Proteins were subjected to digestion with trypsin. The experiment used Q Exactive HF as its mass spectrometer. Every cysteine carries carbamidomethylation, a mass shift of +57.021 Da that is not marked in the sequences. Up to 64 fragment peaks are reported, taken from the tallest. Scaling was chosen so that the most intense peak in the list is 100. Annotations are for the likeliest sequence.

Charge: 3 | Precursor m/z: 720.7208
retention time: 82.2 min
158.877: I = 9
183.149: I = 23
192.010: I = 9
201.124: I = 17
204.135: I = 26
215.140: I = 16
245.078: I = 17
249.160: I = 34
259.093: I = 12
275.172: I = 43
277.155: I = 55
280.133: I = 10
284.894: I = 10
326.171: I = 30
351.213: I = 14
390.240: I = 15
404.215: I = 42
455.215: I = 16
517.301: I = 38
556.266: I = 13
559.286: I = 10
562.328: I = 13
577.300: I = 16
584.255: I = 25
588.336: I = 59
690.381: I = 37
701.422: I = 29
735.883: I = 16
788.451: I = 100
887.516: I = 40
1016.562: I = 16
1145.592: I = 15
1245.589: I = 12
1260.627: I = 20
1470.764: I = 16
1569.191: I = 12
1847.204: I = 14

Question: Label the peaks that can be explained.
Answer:
  201.124 internal SL
  204.135 y2
  215.140 internal LT
  245.078 internal DE
  249.160 a2
  259.093 internal EE
  275.172 y3
  277.155 b2
  326.171 internal PLD
  351.213 y7 2+
  390.240 b3
  404.215 y4
  455.215 internal PLDE
  517.301 y5
  562.328 b5
  584.255 internal PLDEE
  588.336 y6
  690.381 b6
  701.422 y7
  735.883 y14 2+
  788.451 y8
  887.516 y9
  1016.562 y10
  1145.592 y11
  1260.627 y12
  1470.764 y14

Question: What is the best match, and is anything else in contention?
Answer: LYLTAQPLDEEVSLAIEAGK (very strong)